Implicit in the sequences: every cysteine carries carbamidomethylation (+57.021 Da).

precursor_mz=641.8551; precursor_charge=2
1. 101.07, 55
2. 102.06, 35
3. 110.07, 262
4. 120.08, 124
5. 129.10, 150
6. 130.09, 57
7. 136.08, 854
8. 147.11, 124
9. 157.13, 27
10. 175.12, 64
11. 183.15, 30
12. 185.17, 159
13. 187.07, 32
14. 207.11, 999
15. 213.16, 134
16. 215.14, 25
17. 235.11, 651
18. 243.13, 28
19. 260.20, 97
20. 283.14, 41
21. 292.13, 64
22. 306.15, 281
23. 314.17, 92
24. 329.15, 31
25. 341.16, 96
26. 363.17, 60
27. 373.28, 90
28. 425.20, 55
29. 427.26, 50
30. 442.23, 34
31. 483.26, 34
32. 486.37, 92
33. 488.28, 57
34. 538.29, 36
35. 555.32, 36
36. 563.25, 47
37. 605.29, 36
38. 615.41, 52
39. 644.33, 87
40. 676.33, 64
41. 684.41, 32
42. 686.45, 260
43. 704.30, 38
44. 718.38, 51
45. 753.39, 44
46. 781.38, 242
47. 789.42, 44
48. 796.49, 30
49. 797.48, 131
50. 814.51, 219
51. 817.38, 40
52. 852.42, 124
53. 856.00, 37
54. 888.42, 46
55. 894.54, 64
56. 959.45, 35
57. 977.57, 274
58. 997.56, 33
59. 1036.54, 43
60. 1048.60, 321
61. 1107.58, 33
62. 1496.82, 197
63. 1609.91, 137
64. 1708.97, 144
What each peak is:
207.11,a2
136.08,imm(Y)
235.11,b2
1048.60,y9
306.15,b3
977.57,y8
686.45,y6
814.51,y7
129.10,y1-H2O
797.48,y7-NH3
147.11,y1
260.20,y2
314.17,internal AEL
486.37,y4
373.28,y3
292.13,internal YQ
363.17,internal AYQ
130.09,y1-NH3
101.07,imm(Q)
615.41,y5
102.06,imm(E)
442.23,internal QAEL
329.15,internal QAE
796.49,y7-H2O
243.13,internal EL
215.14,internal EL-CO
Rank 1: AYAYQAELLLK, probability 99%
Calculated monoisotopic mass: 1281.6969 Da | Taxon: Trypanosoma brucei | Precursor neutral mass: 1281.696 Da | Order taken from the database: A1-Y2

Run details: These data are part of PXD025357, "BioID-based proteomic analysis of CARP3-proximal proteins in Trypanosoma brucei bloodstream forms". The sample derives from Trypanosoma brucei. Sample details: material: cells; time: bloodstream form. Cleavage enzyme: trypsin. What were the spectra measured on? Q Exactive. Fragment m/z values are singly charged equivalents where a charge could be assigned, and as recorded otherwise.